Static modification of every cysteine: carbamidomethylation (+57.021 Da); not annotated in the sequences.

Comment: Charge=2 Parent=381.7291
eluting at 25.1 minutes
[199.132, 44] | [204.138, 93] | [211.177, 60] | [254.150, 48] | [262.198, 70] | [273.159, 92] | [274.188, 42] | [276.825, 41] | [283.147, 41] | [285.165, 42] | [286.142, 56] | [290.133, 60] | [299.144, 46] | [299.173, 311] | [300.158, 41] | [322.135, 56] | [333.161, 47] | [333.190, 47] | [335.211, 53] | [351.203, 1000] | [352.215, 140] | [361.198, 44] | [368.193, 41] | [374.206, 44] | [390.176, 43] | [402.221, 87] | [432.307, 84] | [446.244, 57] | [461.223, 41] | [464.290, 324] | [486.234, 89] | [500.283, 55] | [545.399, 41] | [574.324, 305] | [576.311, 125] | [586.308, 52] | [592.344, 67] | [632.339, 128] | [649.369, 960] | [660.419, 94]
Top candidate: LGQIFGK
Confidence: almost certain
Chemical formula: C36H59N9O9 | Error: +0.1 ppm | Explained intensity: 58% | Cleavages seen: 5 of 6 | Measured neutral mass: 761.444 Da | Residues whose order the peaks leave open: G6-K7
Peak identities: y2 (204.138) | y3 (351.203) | y4 (464.290) | y5 (592.344) | y6 (649.369) | b3 (299.173) | y6-NH3 (632.339) | internal-GQIF (446.244)

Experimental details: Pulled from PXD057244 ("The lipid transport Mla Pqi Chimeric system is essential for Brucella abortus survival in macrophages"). In terms of species, the sample is from Brucella abortus. The sample: material: cell lysate; extract: Strep-tag affinity pull-down of MpcA (MagStrep XT beads). Digested with trypsin. Tandem mass spectra were obtained on timsTOF Pro.